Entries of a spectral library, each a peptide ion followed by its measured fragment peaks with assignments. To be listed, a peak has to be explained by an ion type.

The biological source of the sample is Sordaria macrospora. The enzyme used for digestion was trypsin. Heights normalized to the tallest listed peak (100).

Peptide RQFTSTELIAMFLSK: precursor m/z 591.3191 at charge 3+
129.102	5	y1-18
130.086	2	y1-17
147.113	3	y1
175.090	3	int AM-28
185.128	3	int IA
199.181	7	int LI-28
201.124	1	int LS
203.085	6	int AM
227.174	1	int LI
231.097	3	int TE
233.165	1	int FL-28
234.145	18	y2
251.121	3	int MF-28
261.161	2	int FL
279.116	5	int MF
285.166	3	b2
316.168	1	int IAM
347.229	13	y3
350.154	16	int AMF
392.201	2	int MFL
432.235	4	b3
494.298	15	y4
533.282	8	b4
602.305	8	b5-18
620.315	8	b5
625.338	26	y5
696.376	58	y6
703.355	19	b6-18
721.362	11	b6
809.459	29	y7
822.410	17	a7
833.387	3	b7-17
850.406	100	b7
922.540	11	y8
935.495	8	a8
963.490	58	b8
Certainty: 0.99

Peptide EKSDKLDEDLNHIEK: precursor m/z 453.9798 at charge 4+
129.102	100	y1-18
130.086	22	y1-17
147.113	23	y1
240.134	28	b2-18
258.145	18	b2
263.653	6	y4(2+)
276.155	12	y2
327.168	6	b3-18
342.190	4	b6-18(2+)
360.101	7	int DED
365.194	5	int LNH
368.704	4	y6-17(2+)
377.213	7	y6(2+)
399.703	3	b7-18(2+)
442.191	17	b4-18
444.244	5	int SDKL
519.256	14	y13(3+)
526.303	11	y4
548.256	3	y9-17(2+)
556.273	4	b14(3+)
570.288	13	b5-18
623.310	3	y5-17
640.341	15	y5
753.422	6	y6
798.396	4	b7-18
868.450	21	y7
979.479	12	y8-18
997.497	10	y8
1042.461	24	b9-18
1112.519	22	y9
1225.603	8	y10
1269.598	4	b11-18
1406.642	9	b12-18
1537.737	6	b13
Certainty: 0.99

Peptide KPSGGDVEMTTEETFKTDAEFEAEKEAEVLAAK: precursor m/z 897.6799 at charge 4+
289.187	22	y3
402.271	15	y4
501.339	11	y5
542.257	13	b6
630.380	10	y6
641.324	9	b7
701.420	26	y7
770.366	28	b8
830.462	59	y8
901.405	27	b9
958.564	50	y9
1002.453	21	b10
1077.467	12	b20(2+)
1087.606	14	y10
1158.620	41	y11
1232.543	19	b12
1361.590	24	b13
1434.749	21	y13
1444.634	15	b14-18
1462.644	16	b14
1609.709	10	b15
1634.829	14	y15
1749.855	12	y16
1850.890	68	y17
1978.995	55	y18
2024.903	12	b19
2153.967	36	b20
2227.112	40	y20
2301.025	20	b21
2356.146	16	y21
2485.209	19	y22
2586.224	11	y23
3046.411	12	y27
3442.562	13	y32-17
3459.558	100	y32
Certainty: 0.99

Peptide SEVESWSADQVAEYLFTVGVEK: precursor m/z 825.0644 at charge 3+
171.113	2	int VA
173.092	2	int AE-28
183.113	1	int TV-18
187.070	2	int AD
189.087	11	a2
199.071	3	b2-18
201.087	9	int AE
201.124	3	int TV
217.082	38	b2
229.118	8	int EV
244.093	9	int DQ
249.124	2	int FT
249.160	5	int YL-28
258.145	14	y2-18
265.118	2	int EY-28
276.155	13	y2
277.155	3	int YL
293.113	2	int EY
298.142	5	b3-18
315.130	2	int ADQ
316.151	18	b3
358.159	2	int EVE
364.149	5	int AEY
375.222	11	y3
402.164	7	int SADQ
405.213	3	int FTVG
427.183	3	b4-18
432.245	43	y4
445.193	12	b4
514.214	3	b5-18
531.315	21	y5
532.224	7	b5
632.361	35	y6
690.308	5	a6
700.292	15	b6-18
718.300	10	b6
761.415	3	y7-18
779.429	100	y7
787.325	4	b7-18
805.334	5	b7
858.357	5	b8-18
876.372	2	b8
892.512	44	y8
973.393	1	b9-18
991.392	4	b9
1055.576	39	y9
1101.449	4	b10-18
1102.433	2	b10-17
1119.458	17	b10
1167.605	2	y10-17
1184.620	31	y10
1201.502	2	b11-17
1218.516	4	b11
1255.657	51	y11
1289.552	3	b12
1354.709	11	y12
1401.592	2	b13-17
1418.591	10	b13
Certainty: 0.99